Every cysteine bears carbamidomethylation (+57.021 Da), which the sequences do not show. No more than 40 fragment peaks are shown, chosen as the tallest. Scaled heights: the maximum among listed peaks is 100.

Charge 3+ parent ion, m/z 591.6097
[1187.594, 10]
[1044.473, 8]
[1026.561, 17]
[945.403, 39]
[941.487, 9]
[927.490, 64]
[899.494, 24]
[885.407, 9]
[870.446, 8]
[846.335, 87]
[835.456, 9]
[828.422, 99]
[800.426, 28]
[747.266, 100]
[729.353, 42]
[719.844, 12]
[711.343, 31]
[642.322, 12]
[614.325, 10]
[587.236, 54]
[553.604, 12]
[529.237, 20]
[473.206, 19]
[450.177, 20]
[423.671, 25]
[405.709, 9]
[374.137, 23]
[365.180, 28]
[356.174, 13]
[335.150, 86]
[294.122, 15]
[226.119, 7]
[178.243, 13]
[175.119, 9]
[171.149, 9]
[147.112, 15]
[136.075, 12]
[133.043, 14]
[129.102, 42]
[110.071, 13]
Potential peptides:
#1 DREQISVVVCHDCR (confidence 0.99)
Modified residues: only the fixed ones
Elemental formula: C70H117N25O25S2
Mass error: -1.2 ppm
Share of listed intensity explained: 86%
Cleavages seen: 10 of 13
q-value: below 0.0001
Residues the ladder does not order: D1-Q4
Ions assigned: 175.119 y(1) | 335.150 y(2) | 450.177 y(3) | 587.236 y(4) | 294.122 y(4)(2+) | 747.266 y(5) | 374.137 y(5)(2+) | 846.335 y(6) | 423.671 y(6)(2+) | 945.403 y(7) | 473.206 y(7)(2+) | 1044.473 y(8) | 529.237 b(4) | 642.322 b(5) | 729.353 b(6) | 365.180 b(6)(2+) | 828.422 b(7) | 927.490 b(8) | 1026.561 b(9) | 719.844 b(12)(2+) | 711.343 b(6)-H2O | 356.174 b(6)-H2O(2+) | 405.709 b(7)-H2O(2+) | 614.325 a(5) | 800.426 a(7) | 899.494 a(8) | 110.071 immonium H | 133.043 immonium C(cam)

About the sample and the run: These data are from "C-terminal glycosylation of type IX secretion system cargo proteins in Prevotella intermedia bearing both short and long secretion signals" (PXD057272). Taxonomy: Prevotella intermedia ATCC 25611 = DSM 20706. Sample details: strain: ATCC 25611; medium: brain-heart infusion and tryptic soy broth with hemin, vitamin K and cysteine; time: 24 h growth. Proteolysis: trypsin. Data acquired on Orbitrap Fusion Lumos.